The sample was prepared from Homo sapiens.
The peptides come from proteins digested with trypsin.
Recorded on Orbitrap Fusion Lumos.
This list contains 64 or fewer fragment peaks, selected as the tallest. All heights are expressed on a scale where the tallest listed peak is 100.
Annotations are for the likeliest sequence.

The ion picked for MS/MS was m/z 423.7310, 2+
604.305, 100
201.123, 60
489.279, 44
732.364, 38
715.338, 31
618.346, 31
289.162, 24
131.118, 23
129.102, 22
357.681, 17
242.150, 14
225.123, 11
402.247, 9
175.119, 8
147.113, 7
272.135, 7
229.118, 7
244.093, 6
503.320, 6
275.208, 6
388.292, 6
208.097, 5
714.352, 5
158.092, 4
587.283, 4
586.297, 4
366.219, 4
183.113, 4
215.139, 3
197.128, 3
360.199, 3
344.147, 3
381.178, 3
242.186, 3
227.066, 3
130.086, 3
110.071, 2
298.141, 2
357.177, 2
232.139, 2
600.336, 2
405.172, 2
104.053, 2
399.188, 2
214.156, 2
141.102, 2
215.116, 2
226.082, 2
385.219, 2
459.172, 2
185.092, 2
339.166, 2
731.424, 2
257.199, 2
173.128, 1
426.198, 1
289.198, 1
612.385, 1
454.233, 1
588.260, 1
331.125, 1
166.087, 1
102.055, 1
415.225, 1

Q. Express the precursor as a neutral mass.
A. The calculation (m/z − 1.00728) × 2 returns 845.447 Da.

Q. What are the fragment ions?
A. 147.113 = y1 +K, 275.208 = y2 +K, 388.292 = y3 +L, 503.320 = y4 +D, 618.346 = y5 +D, 731.424 = y6 +L, 366.219 = y6++, 229.118 = b2 +DL, 344.147 = b3 +D, 459.172 = b4 +D, 129.102 = y1-H2O, 130.086 = y1-NH3, 257.199 = y2-H2O, 600.336 = y5-H2O, 201.123 = a2

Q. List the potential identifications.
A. DLDDLKK
Chance of being right: 95%
Next best: none found
Looks chimeric with: IQDSLGGR (2+), giving 175.119 = y1, 232.139 = y2, 242.150 = b2, 289.162 = y3, 357.177 = b3, 402.247 = y4, 489.279 = y5, 604.305 = y6, 732.364 = y7